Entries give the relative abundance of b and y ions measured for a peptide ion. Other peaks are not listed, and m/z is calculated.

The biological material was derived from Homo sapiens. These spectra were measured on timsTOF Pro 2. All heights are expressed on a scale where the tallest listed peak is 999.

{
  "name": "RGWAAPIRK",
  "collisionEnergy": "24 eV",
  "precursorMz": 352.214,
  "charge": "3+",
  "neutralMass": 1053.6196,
  "mz": [257.179,303.214,400.209,416.298,471.246,513.351,542.283],
  "relInt": [852,480,558,274,646,999,441],
  "ion": ["y_4++","y_2+","b_3+","y_3+","b_4+","y_4+","b_5+"]
}

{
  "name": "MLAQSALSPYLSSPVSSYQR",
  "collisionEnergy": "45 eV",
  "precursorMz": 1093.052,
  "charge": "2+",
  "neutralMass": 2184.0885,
  "mz": [466.241,531.260,602.297,715.381,1010.490,1175.613,1262.645,1349.677,1383.690,1470.722],
  "relInt": [396,999,415,207,207,396,189,189,396,434],
  "ion": ["y_3+","b_5+","b_6+","b_7+","y_9+","b_11+","b_12+","b_13+","y_12+","y_13+"]
}

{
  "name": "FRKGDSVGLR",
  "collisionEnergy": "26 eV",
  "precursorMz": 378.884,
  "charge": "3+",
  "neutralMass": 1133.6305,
  "mz": [288.203,345.224,346.180,424.225,432.272,444.293,489.293,494.288,531.325,604.320,831.468],
  "relInt": [454,999,309,191,272,327,427,472,409,554,191],
  "ion": ["y_2+","y_3+","b_6++","b_8++","b_3+","y_4+","b_4+","y_9++","y_5+","b_5+","y_8+"]
}

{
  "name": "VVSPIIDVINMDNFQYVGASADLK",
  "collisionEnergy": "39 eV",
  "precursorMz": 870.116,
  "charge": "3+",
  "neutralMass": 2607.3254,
  "mz": [260.197,286.176,375.224,380.714,383.229,446.261,496.313,526.275,533.293,604.330,609.397,661.352,724.424,760.420,823.492,923.483,936.576,1050.619,1051.542,1057.017,1198.610,1312.653,1427.680,1557.798],
  "relInt": [496,387,271,170,349,178,991,77,287,170,395,999,77,821,178,790,163,85,387,418,279,186,77,395],
  "ion": ["y_2+","b_3+","y_3+","y_8++","b_4+","y_4+","b_5+","y_10++","y_5+","y_6+","b_6+","y_7+","b_7+","y_8+","b_8+","y_9+","b_9+","b_10+","y_10+","y_19++","y_11+","y_12+","y_13+","b_14+"]
}

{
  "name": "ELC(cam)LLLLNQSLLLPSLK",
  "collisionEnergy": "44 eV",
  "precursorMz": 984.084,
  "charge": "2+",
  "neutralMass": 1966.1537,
  "mz": [403.165,444.282,516.249,557.366,629.333,742.417,783.534,855.501,969.544,998.624,1112.667,1225.751,1297.718,1338.836,1410.802,1451.920],
  "relInt": [426,999,459,491,213,401,360,229,221,82,254,90,221,385,188,172],
  "ion": ["b_3+","y_4+","b_4+","y_5+","b_5+","b_6+","y_7+","b_7+","b_8+","y_9+","y_10+","y_11+","b_11+","y_12+","b_12+","y_13+"]
}

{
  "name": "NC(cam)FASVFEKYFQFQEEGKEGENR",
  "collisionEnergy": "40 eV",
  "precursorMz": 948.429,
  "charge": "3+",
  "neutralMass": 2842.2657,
  "mz": [275.081,289.162,366.685,395.196,422.149,475.226,493.186,580.218,604.269,661.802,761.345,789.385,799.366,880.897,918.428,1009.466,1083.000,1083.493,1120.510,1132.535,1176.051,1211.569,1278.063,1285.103,1322.597,1450.656,1597.724],
  "relInt": [907,513,776,631,552,762,408,368,158,999,158,933,171,145,605,355,342,946,447,131,828,657,368,592,276,302,329],
  "ion": ["b_2+","y_2+","y_6++","y_7++","b_3+","y_4+","b_4+","b_5+","y_5+","y_11++","b_12++","y_7+","y_13++","y_14++","y_8+","y_16++","y_17++","b_9+","b_18++","y_18++","y_19++","y_20++","b_21++","y_21++","y_11+","y_12+","y_13+"]
}

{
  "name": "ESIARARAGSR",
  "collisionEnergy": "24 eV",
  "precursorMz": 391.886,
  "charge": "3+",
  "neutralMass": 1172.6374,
  "mz": [262.151,456.754,522.805,557.304,617.348,784.442],
  "relInt": [999,950,802,704,720,737],
  "ion": ["y_2+","b_9++","y_10++","b_5+","y_6+","b_7+"]
}

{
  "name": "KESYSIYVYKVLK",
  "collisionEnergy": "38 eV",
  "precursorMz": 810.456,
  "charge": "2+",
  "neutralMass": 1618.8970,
  "mz": [258.145,260.197,345.177,359.265,487.360,508.240,595.272,650.424,708.356,749.492,871.420,912.555,970.488,1025.639,1112.671,1133.551,1261.646,1275.735,1362.767,1491.809],
  "relInt": [608,622,434,898,348,145,999,145,145,159,652,159,145,492,304,304,319,319,174,622],
  "ion": ["b_2+","y_2+","b_3+","y_3+","y_4+","b_4+","b_5+","y_5+","b_6+","y_6+","b_7+","y_7+","b_8+","y_8+","y_9+","b_9+","b_10+","y_10+","y_11+","y_12+"]
}

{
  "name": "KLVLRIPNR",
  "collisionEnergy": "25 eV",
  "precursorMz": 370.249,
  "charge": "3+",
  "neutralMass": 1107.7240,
  "mz": [242.186,386.215,434.280,490.822,499.299],
  "relInt": [869,519,843,999,260],
  "ion": ["b_2+","y_3+","y_7++","y_8++","y_4+"]
}

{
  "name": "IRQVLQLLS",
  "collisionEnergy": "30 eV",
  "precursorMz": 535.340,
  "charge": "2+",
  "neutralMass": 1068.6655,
  "mz": [398.251,497.319,610.404,738.462,851.546,964.630],
  "relInt": [74,349,463,999,329,168],
  "ion": ["b_3+","b_4+","b_5+","b_6+","b_7+","b_8+"]
}

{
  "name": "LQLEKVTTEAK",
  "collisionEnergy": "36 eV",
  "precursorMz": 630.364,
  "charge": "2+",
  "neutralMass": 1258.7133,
  "mz": [218.150,242.150,347.193,355.234,448.240,484.277,549.288,612.372,648.356,711.440,776.451,812.488,905.494,913.535,1018.578,1042.578,1146.636],
  "relInt": [407,445,153,172,337,261,955,64,604,191,484,261,675,274,999,70,159],
  "ion": ["y_2+","b_2+","y_3+","b_3+","y_4+","b_4+","y_5+","b_5+","y_6+","b_6+","y_7+","b_7+","y_8+","b_8+","y_9+","b_9+","y_10+"]
}

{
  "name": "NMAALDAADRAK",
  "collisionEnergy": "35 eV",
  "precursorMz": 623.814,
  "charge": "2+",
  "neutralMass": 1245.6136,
  "mz": [560.315,631.352,746.379,859.463,1001.537],
  "relInt": [999,338,635,338,135],
  "ion": ["y_5+","y_6+","y_7+","y_8+","y_10+"]
}

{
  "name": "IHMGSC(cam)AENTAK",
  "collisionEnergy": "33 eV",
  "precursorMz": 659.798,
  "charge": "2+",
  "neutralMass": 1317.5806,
  "mz": [251.150,319.198,382.191,433.241,439.212,526.244,562.283,633.320,757.312,793.351,886.355,937.404,1068.445,1101.445,1172.482],
  "relInt": [838,191,691,881,764,705,426,543,397,808,632,999,881,353,162],
  "ion": ["b_2+","y_3+","b_3+","y_4+","b_4+","b_5+","y_5+","y_6+","b_7+","y_7+","b_8+","y_9+","y_10+","b_10+","b_11+"]
}

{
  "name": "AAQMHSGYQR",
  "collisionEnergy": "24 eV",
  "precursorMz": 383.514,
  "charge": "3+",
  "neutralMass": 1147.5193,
  "mz": [262.135,303.178,374.180,439.701,466.241,523.262,610.294,683.293,747.353,878.394],
  "relInt": [704,434,817,426,408,739,999,269,791,582],
  "ion": ["y_4++","y_2+","y_6++","y_7++","y_3+","y_4+","y_5+","b_7+","y_6+","y_7+"]
}